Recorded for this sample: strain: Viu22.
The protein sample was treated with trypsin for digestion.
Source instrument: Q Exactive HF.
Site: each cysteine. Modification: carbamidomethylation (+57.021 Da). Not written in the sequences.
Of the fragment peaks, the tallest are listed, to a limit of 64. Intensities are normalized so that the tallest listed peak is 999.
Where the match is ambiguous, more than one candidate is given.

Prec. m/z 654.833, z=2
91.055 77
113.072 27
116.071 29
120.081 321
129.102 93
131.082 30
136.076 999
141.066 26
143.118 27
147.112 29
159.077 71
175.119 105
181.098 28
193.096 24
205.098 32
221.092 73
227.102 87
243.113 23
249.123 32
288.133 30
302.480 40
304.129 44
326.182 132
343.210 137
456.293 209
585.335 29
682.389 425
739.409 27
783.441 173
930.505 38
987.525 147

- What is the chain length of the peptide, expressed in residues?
  12 residues in total.

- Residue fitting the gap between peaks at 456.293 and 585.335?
  The peaks are 129.042 apart, matching glutamate (E) with residue mass 129.043.

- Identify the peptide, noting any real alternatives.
  GTYGFTPELPAR 0.99

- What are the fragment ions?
  120.081: imm F, 131.082: a2, 136.076: imm Y, 141.066: b2-H2O, 159.077: b2, 175.119: y1, 193.096: internal-YG-CO, 205.098: internal-GF, 221.092: internal-YG, 227.102: internal-PE, 249.123: internal-FT, 304.129: b3-H2O, 326.182: y3-NH3, 343.210: y3, 456.293: y4, 585.335: y5, 682.389: y6, 783.441: y7, 930.505: y8, 987.525: y9

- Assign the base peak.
  The ion observed at m/z 136.076 is imm Y. It represents the immonium ion of tyrosine.